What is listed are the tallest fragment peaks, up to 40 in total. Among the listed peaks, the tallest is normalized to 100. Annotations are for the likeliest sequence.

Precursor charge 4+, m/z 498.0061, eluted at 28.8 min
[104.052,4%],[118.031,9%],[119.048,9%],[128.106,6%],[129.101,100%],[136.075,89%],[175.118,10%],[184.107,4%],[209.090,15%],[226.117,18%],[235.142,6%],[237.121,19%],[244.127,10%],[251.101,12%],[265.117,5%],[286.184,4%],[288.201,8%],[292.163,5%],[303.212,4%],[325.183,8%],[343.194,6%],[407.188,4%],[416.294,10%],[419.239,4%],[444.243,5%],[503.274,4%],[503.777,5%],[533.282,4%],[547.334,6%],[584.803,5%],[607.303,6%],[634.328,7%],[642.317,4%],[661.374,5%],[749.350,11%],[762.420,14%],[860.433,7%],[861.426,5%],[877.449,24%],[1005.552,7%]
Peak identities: 303.212: y2, 416.294: y3, 547.334: y4, 661.374: y5, 762.420: y6, 877.449: y7, 503.274: y8^2+, 584.803: y9^2+, 642.317: y10^2+, 244.127: b2, 343.194: b3, 444.243: b4, 607.303: b5, 129.101: y1-H2O, 286.184: y2-NH3, 226.117: b2-H2O, 325.183: b3-H2O, 237.121: internal TY-CO, 265.117: internal TY, 292.163: internal YK, 407.188: internal DYK, 104.052: imm. M, 136.075: imm. Y, 503.777: y8^2+ iso1
Possible peptides: {"DKVTYVDYKDTNMLRK": "99%"}
Modifications: none | Elemental formula: C87H141N23O28S | Monoisotopic mass: 1988.0037 Da | Mass error: -4.2 ppm | Matched intensity: 75% | Protein: Small ribosomal subunit protein bS18A (rpsR1, P66470) | Location: 19-34 | Measured neutral mass: 1987.995 Da | Order not fixed by the main ion series: D1-K2, R15-K16

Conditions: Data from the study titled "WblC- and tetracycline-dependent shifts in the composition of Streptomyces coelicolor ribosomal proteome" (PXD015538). organism=Streptomyces coelicolor A3(2). Sample conditions: strain: A3(2); material: 70S ribosome fraction; genotype: wild type; treatment: untreated. Protein cleavage by trypsin. Measured on Q Exactive (HCD).